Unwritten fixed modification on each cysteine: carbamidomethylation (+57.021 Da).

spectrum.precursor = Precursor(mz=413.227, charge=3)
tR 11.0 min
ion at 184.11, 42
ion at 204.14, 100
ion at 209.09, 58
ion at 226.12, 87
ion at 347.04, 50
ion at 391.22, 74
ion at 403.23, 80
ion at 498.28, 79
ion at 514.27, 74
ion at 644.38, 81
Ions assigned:
mz,ion
204.14,y2 +GK
403.23,y5 +AGA
644.38,y7 +LQ
391.22,y8²⁺ +H
514.27,y6-NH3
226.12,b2-H2O
Putative peptide: DKAAAHLQAGAGK
How sure: fairly confident, 90%
Modified residues: none
Molecular formula: C52H88N18O17
Cleavages seen: 4 of 12
Source protein: Glyceraldehyde-3-phosphate dehydrogenase (gap, P27726)
Protein's organism: Pseudomonas aeruginosa

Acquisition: The material is from Pseudomonas aeruginosa PAO1. Experimental condition: material: cells; medium: M9 minimal medium; time: 16 h (mid-log phase). Protein digestion was performed with trypsin. For these measurements the instrument was Q Exactive.